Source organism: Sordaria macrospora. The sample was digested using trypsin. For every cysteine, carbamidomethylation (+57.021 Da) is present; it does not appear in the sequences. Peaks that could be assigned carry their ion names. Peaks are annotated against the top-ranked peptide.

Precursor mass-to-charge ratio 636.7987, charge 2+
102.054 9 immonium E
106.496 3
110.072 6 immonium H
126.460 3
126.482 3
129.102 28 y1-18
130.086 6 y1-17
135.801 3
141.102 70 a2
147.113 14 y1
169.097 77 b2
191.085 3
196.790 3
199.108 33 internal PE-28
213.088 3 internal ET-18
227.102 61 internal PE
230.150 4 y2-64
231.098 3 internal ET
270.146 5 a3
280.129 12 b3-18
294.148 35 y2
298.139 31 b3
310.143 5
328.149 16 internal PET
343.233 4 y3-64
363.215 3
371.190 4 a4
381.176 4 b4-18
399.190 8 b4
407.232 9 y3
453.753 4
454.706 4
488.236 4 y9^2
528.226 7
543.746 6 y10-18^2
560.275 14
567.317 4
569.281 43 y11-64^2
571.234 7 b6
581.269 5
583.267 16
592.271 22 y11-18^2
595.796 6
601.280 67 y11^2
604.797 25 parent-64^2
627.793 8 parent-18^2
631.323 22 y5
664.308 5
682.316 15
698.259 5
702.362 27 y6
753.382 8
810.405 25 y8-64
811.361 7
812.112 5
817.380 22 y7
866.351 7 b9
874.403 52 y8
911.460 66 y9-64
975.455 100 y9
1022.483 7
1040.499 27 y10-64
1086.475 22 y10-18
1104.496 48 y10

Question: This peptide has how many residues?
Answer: 12 residues.

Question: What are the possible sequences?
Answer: APETGDASHLM(+15.99)K (prob. 0.99)

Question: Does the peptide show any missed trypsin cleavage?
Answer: No, none.

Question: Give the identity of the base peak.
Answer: Ion: y9. m/z: 975.455. Corresponds to the last 9 residues (TGDASHLMK), charge 1+.